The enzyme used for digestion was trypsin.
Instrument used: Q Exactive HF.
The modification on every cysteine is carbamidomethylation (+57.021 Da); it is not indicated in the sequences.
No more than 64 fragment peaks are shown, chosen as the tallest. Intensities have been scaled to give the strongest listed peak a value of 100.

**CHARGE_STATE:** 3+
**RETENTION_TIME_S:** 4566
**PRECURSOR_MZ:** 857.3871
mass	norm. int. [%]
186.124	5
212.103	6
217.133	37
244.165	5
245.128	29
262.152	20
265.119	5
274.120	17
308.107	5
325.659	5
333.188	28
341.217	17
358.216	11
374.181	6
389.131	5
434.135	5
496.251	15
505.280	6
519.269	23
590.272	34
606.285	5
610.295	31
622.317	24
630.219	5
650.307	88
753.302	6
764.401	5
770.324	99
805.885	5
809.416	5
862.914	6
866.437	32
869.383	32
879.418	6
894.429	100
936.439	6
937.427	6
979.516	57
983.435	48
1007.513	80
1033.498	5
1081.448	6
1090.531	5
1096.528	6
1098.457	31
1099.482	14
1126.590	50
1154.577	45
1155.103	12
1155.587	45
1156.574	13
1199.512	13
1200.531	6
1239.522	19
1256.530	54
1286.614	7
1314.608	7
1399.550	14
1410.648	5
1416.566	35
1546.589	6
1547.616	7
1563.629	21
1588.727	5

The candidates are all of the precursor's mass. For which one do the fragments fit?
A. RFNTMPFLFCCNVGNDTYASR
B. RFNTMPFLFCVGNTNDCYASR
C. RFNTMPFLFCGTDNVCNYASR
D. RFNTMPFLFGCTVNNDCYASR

C, i.e. RFNTMPFLFCGTDNVCNYASR. How many b and y ions match? 14 for A, 14 for B, 20 for C and 14 for D.

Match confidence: very strong
Fragment ions: {"y2-NH3": 245.128, "y2": 262.152, "FC internal": 308.107, "b5^2+": 325.659, "y3": 333.188, "b6^2+": 374.181, "CGTD internal": 434.135, "y4": 496.251, "PFLF internal": 505.280, "b4": 519.269, "y5": 610.295, "b5": 650.307, "y6-NH3": 753.302, "y6": 770.324, "a7": 866.437, "y7": 869.383, "b7": 894.429, "a8": 979.516, "y8": 983.435, "b8": 1007.513, "y9-NH3": 1081.448, "y9": 1098.457, "a9": 1126.590, "b9": 1154.577, "b9 isotope": 1155.587, "y10": 1199.512, "y11": 1256.530, "a10": 1286.614, "b10": 1314.608, "y12-NH3": 1399.550, "y12": 1416.566, "y13-NH3": 1546.589, "y13": 1563.629}